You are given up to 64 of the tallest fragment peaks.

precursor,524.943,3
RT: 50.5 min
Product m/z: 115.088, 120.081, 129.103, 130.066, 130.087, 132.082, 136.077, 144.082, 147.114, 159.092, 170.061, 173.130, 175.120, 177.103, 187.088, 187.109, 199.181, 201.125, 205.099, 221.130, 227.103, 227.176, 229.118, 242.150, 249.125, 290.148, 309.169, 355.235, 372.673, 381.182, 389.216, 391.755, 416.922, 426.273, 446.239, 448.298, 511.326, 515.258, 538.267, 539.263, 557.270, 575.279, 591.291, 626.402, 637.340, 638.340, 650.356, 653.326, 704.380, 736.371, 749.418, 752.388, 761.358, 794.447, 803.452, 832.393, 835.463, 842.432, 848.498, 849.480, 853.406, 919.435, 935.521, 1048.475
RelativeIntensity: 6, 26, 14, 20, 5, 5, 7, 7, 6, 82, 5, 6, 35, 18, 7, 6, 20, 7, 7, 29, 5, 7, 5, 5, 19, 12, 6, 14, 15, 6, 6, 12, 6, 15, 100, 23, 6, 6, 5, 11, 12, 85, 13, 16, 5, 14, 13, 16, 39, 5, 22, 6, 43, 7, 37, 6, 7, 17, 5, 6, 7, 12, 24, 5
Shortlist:
  ILQAVESAWEGVDR (99%)
Formula: C69H109N19O23
Calculated monoisotopic mass: 1571.7944 Da
Share of listed intensity explained: 49%
Protein's organism: Homo sapiens
Observed mass: 1571.807 Da
Stretches of unproven order: none
Ions assigned: 159.092 -> W immonium; 175.120 -> y1; 199.181 -> a2; 201.125 -> int. VE-CO; 227.176 -> b2; 229.118 -> int. VE; 242.150 -> int. LQ; 290.148 -> y2; 355.235 -> b3; 372.673 -> y6-NH3²⁺; 381.182 -> y6²⁺; 389.216 -> y3; 426.273 -> b4; 446.239 -> y4; 557.270 -> y5-H2O; 575.279 -> y5; 761.358 -> y6; 794.447 -> b8-H2O; 832.393 -> y7; 919.435 -> y8; 1048.475 -> y9

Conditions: Species: Homo sapiens. Peptide fragmentation: HCD.